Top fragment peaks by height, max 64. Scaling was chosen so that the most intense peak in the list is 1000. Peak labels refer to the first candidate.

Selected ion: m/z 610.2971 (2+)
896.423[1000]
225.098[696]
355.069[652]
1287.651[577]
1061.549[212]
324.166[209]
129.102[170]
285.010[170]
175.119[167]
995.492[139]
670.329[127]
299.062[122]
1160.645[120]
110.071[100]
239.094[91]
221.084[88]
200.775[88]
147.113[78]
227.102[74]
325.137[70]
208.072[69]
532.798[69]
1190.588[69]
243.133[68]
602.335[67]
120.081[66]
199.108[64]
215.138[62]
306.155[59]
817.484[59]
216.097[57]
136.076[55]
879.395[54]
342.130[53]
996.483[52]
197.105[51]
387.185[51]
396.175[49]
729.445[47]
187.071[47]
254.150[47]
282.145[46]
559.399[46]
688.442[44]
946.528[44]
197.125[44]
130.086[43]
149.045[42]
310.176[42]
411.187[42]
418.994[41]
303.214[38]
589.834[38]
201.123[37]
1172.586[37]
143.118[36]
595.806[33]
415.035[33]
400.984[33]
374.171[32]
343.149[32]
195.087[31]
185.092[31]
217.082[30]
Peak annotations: 110.071 -> Imm-H, 120.081 -> Imm-F, 175.119 -> y1, 197.105 -> a2, 225.098 -> b2, 306.155 -> b3-H2O, 324.166 -> b3, 374.171 -> int. PEF, 670.329 -> y5, 879.395 -> y7-NH3, 896.423 -> y7, 995.492 -> y8
Suggested sequence: SHVPEFFSNR (90%)
Mods: none
Precursor mass error: +1.2 ppm
Bonds covered: 4 of 9
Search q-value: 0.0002
Neutral mass: 1218.580 Da
Order taken from the database: S1-H2, P4-E5, F6-N9

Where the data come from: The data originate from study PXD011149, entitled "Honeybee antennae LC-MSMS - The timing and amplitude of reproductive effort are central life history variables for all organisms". The sample was prepared from Apis mellifera. Nurse bee antennae homogenized in liquid nitrogen, urea/thiourea/CHAPS lysis, trypsin digestion, high pH reversed-phase fractionation into 7 fractions; nano-LC-MS/MS on Q Exactive HF with EASY-nLC 1200; label-free quantification in PEAKS. Proteins were cut into peptides with trypsin.